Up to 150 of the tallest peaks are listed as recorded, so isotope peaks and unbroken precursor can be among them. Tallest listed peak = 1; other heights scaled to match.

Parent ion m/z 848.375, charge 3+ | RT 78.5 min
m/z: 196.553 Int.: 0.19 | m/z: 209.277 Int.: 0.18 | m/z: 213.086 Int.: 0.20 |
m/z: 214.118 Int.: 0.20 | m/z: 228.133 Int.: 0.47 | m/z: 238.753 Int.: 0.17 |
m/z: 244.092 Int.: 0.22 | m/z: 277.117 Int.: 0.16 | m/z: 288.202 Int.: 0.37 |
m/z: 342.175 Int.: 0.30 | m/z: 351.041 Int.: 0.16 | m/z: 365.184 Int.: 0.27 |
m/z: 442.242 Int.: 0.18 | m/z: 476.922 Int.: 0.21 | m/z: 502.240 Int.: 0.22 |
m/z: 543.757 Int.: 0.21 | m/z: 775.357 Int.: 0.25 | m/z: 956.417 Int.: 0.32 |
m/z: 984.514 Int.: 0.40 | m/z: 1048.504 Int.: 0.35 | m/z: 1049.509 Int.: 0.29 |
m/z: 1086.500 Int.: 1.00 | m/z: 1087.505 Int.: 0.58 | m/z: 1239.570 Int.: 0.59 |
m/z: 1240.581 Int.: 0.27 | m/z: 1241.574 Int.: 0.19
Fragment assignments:
365.184: y(3)
502.240: y(4)
775.357: y(6)
1086.500: y(9)
543.757: y(9)^2
214.118: b(2)
342.175: b(3)
1087.505: y(9) isotope
Candidate: VNQC[Carbamidomethyl]PVNEAGC[Carbamidomethyl]LDPDVC[Carbamidomethyl]IHMSK (prob. 0.90)
Elemental formula: C103H167N31O36S4; Calculated monoisotopic mass: 2542.1073 Da; Bonds covered: 6 of 21; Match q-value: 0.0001; Observed mass: 2542.103 Da; Order not shown by the fragments: V1-N2, C4-D13, P14-V16, C17-I18, M20-K22

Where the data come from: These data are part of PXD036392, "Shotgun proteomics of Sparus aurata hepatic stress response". Sample species: Sparus aurata. Sample details: material: liver; trial: net handling; time: 45 days. Protease for the digest: trypsin. Instrument: Q Exactive.